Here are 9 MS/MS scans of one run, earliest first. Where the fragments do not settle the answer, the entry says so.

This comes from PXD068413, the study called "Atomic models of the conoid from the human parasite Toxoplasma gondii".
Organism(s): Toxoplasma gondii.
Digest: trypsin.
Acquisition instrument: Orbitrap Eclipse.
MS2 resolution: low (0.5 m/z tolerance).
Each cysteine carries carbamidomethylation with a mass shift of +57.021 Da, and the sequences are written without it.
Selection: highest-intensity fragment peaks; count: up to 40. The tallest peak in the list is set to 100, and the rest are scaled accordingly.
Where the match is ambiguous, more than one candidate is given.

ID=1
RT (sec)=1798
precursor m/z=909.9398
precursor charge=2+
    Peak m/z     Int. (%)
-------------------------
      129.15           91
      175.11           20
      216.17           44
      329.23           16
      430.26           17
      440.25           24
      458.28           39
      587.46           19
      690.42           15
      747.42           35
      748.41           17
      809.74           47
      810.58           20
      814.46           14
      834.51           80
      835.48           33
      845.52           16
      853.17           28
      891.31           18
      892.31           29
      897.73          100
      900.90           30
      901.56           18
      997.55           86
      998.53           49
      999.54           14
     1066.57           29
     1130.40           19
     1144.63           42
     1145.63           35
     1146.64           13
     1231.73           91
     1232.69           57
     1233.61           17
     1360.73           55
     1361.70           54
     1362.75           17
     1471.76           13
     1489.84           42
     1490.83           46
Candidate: ISKEESFYSGNSNSLR via the M+1 peak
Confidence: 0.99
Formula: C77H120N22O29 | Share of listed intensity explained: 66%
Labelled peaks:
1231.73	y11
997.55	y9
834.51	y8
1232.69	y11 isotope
1360.73	y12
1361.70	y12 isotope
998.53	y9 isotope
809.74	y14++
1490.83	y13 isotope
1489.84	y13
1144.63	y10
458.28	b4
1145.63	y10 isotope
747.42	y7
835.48	y8 isotope
853.17	y15++
440.25	b4-H2O
175.11	y1
587.46	b5
748.41	y7 isotope
430.26	a4
329.23	b3
690.42	y6
1471.76	y13-H2O

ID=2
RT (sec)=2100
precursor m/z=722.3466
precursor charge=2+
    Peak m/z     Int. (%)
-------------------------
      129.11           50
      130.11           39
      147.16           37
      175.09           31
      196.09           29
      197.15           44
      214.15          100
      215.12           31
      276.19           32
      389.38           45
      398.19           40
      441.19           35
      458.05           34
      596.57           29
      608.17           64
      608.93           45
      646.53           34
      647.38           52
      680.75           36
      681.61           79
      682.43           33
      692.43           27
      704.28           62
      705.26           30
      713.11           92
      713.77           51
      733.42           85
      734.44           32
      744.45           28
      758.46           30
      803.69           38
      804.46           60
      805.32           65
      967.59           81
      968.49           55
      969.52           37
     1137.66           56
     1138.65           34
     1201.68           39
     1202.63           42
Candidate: QISM[+15.9949]YASGAELEK via the M+1 peak
Confidence: 0.99
Formula: C61H99N15O23S | Share of listed intensity explained: 41%
Labelled peaks:
214.15	a2
713.11	p-H2O++
733.42	y7
967.59	y9
804.46	y8
968.49	y9 isotope
129.11	y1-H2O
389.38	y3
1201.68	y11
147.16	y1
646.53	y6
276.19	y2
734.44	y7 isotope
692.43	b6-H2O

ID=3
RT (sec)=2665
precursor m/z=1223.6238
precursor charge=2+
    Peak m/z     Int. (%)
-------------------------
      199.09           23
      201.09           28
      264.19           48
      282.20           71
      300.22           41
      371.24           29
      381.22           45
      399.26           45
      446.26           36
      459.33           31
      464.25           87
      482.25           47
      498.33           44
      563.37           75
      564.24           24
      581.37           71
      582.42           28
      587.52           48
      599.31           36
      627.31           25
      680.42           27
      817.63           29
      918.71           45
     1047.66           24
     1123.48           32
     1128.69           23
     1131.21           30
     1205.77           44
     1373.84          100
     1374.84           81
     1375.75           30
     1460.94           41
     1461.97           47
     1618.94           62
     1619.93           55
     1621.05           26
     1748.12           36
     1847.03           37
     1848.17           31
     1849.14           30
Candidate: EAPTTVVEGTSPASAETTEKNVVK via the M+1 peak
Confidence: 0.99
Formula: C103H173N27O41 | Share of listed intensity explained: 64%
Labelled peaks:
1373.84	y13
1374.84	y13 isotope
581.37	b6-H2O
1618.94	y16
1619.93	y16 isotope
587.52	y5
482.25	b5-H2O
1461.97	y14 isotope
381.22	b4-H2O
918.71	y8
399.26	b4
1205.77	y11
1460.94	y14
1847.03	y18
1748.12	y17
599.31	b6
1123.48	y22++
459.33	y4
1848.17	y18 isotope
371.24	a4
817.63	y7
582.42	b6-H2O isotope
201.09	b2
680.42	b7-H2O
1047.66	y9

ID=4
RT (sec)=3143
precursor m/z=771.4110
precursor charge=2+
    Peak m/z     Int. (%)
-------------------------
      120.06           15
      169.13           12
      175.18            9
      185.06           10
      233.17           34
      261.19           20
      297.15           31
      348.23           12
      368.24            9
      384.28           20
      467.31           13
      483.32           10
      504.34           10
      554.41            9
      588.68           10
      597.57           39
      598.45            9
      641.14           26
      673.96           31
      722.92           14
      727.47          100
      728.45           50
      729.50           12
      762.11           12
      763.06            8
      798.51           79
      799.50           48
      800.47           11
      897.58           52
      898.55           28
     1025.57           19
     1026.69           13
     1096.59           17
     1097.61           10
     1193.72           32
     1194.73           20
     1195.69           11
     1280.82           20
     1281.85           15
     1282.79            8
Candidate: FISPAQVAPTAGPER via the M+1 peak
Confidence: 0.99
Formula: C69H109N19O21 | Share of listed intensity explained: 75%
Labelled peaks:
727.47	y7
798.51	y8
897.58	y9
728.45	y7 isotope
799.50	y8 isotope
597.57	y12++
233.17	a2
1193.72	y12
898.55	y9 isotope
641.14	y13++
384.28	y3-NH3
1280.82	y13
1194.73	y12 isotope
261.19	b2
1025.57	y10
1096.59	y11
1281.85	y13 isotope
1026.69	y10 isotope
762.11	p-H2O++
348.23	b3
504.34	y10-H2O++
1097.61	y11 isotope
175.18	y1

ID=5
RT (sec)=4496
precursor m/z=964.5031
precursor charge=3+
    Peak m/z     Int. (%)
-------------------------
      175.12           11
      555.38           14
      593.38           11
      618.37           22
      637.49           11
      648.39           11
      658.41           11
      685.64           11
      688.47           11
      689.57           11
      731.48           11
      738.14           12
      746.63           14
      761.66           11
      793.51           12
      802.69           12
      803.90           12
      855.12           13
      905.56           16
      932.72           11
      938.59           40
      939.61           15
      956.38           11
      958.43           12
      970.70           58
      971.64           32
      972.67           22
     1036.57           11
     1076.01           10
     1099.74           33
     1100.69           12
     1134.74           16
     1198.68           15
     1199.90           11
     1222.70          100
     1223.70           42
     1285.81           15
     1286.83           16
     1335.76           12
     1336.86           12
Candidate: LVAHAQNGM[+15.9949]PVSAEAISVEPAALPQFAR via the M+1 peak
Confidence: 0.90
Formula: C127H204N36O39S | Share of listed intensity explained: 44%
Labelled peaks:
970.70	y9
938.59	b9
1099.74	y10
971.64	y9 isotope
618.37	y5
1134.74	b11
1198.68	y11
939.61	b9 isotope
1285.81	y12
1100.69	y10 isotope
738.14	b15-H2O++
803.90	b16++
958.43	p-H2O+++
802.69	y7
731.48	y6
175.12	y1

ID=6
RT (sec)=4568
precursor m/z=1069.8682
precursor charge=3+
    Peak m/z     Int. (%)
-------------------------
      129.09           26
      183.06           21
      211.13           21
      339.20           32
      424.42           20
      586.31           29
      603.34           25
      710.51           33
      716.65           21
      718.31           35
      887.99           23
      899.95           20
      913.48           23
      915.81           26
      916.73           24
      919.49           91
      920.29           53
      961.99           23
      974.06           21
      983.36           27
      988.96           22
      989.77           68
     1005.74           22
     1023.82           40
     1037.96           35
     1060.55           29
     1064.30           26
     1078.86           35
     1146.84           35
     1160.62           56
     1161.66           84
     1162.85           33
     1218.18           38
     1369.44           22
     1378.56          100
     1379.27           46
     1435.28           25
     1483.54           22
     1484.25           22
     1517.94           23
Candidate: AGLPLPSHLFQPEEEESGKEDVVDQSLQK via the M+1 peak
Confidence: 0.80
Alternatives: AGLPLPSHLFQ[+0.9840]PEEEESGKEDVVDQSLQK [0.10]
Labelled peaks, assuming the first:
1378.56	y24++
919.49	y24+++
1161.66	b11
1160.62	y10
1023.82	y18++ or b19++
718.31	y6
1162.85	b11 isotope
339.20	b4
586.31	y5-NH3
129.09	b2
603.34	y5
887.99	b16++
1483.54	y26++

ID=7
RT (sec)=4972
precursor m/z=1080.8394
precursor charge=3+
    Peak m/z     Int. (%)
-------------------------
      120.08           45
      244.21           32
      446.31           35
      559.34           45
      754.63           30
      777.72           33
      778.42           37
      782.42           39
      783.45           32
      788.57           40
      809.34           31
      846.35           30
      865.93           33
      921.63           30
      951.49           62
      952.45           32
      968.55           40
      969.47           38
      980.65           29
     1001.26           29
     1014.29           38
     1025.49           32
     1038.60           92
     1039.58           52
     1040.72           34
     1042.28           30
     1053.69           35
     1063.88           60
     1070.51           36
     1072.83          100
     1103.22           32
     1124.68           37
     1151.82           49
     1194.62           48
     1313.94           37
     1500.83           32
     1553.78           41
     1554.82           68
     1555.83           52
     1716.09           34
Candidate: NHDTSAGVGEWGQSVSQGGSFLSYTQLAAER via the M+1 peak
Confidence: 0.90
Formula: C138H207N41O50 | Share of listed intensity explained: 32%
Labelled peaks:
1038.60	y9
951.49	y8
1039.58	y9 isotope
1151.82	y10
559.34	y5
120.08	imm(F)
968.55	b10
788.57	y7
782.42	b8
446.31	y4
952.45	y8 isotope

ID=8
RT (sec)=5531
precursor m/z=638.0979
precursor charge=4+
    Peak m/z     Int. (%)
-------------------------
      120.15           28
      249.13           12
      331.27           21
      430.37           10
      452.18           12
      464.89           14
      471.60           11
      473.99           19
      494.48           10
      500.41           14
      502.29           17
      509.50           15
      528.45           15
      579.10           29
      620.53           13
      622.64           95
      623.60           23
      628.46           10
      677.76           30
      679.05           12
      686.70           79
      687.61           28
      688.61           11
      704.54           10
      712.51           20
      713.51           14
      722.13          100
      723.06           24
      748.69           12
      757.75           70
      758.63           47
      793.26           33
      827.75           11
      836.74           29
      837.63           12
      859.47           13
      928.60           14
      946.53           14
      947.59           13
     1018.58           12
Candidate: EFSRPLFSAAAQSTLAALAGIDRR via the M+1 peak
Confidence: 0.90
Formula: C112H182N34O34 | Share of listed intensity explained: 58%
Labelled peaks:
722.13	y14++
622.64	y12++
686.70	y13++
757.75	y15++
793.26	y16++
579.10	y11++
836.74	y17++
120.15	imm(F)
331.27	y2
502.29	b4-H2O
528.45	y10++
946.53	b8-H2O
859.47	b7-H2O
249.13	a2
1018.58	b9-NH3

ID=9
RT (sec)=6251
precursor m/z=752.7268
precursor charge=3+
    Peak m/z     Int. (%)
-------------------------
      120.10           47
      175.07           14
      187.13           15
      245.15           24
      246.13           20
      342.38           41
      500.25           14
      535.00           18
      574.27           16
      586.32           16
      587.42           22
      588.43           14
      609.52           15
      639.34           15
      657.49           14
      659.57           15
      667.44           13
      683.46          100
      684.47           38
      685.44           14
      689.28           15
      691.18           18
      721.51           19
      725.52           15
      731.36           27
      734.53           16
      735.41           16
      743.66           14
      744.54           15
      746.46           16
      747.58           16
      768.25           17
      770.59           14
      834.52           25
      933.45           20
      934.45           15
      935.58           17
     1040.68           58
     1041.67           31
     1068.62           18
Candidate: TLGLLCGGPQAFPFLPPAGDAR via the M+1 peak
Confidence: 0.90
Formula: C103H159N27O28S | Share of listed intensity explained: 53%
Labelled peaks:
683.46	y7
1040.68	y10
120.10	imm(F)
342.38	y7++
684.47	y7 isotope
1041.67	y10 isotope
245.15	y5++
721.51	b14-H2O++
535.00	b11++
1068.62	b11
586.32	y6
746.46	p-H2O+++
187.13	a2
744.54	a8
175.07	y1